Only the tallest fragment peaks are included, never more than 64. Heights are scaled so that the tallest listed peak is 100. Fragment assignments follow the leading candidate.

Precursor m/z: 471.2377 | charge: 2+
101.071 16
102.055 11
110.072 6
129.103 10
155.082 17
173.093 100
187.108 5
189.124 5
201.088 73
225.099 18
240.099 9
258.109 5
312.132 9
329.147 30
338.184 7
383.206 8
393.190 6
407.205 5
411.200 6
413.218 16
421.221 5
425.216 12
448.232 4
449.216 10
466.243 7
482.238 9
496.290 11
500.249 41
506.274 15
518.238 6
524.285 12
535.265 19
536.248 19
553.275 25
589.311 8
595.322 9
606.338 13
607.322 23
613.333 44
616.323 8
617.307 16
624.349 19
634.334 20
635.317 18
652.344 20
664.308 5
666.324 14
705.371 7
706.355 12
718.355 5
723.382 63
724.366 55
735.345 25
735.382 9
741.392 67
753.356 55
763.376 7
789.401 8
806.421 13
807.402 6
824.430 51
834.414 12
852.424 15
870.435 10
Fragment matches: 173.093 = a2, 201.088 = b2, 741.392 = y7, 723.382 = y7-H2O, 724.366 = y7-NH3, 753.356 = b7, 824.430 = a8, 613.333 = y6, 500.249 = y5, 329.147 = b3, 735.345 = b7-H2O, 225.099 = int SH, 101.071 = Q immonium, 413.218 = y4, 852.424 = b8, 666.324 = b6, 834.414 = b8-H2O, 425.216 = int LSHS, 102.055 = E immonium, 870.435 = y8, 482.238 = y5-H2O, 312.132 = int SHS, 240.099 = int EQ-H2O, 595.322 = y6-H2O, 338.184 = int LSH, 466.243 = int QLSH, 411.200 = int SHSV, 110.072 = H immonium, 187.108 = int SV, 258.109 = int EQ, 189.124 = y2
Interpretation: AEQLSHSVA - near certain
Mods: none
Calculated mass: 940.4614 Da
Mass error: -0.6 ppm
Explained intensity: 67%
Backbone bonds with an ion: 8 of 8
Protein: Genetic suppressor element 1 (GSE1, Q14687)
Order not fixed by the main ion series: none

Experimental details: Source species: Homo sapiens. Experimental condition: strain: HCT116; material: colon cancer cells. The samples were not digested with a protease. Tandem mass spectra were obtained on Orbitrap Fusion Lumos.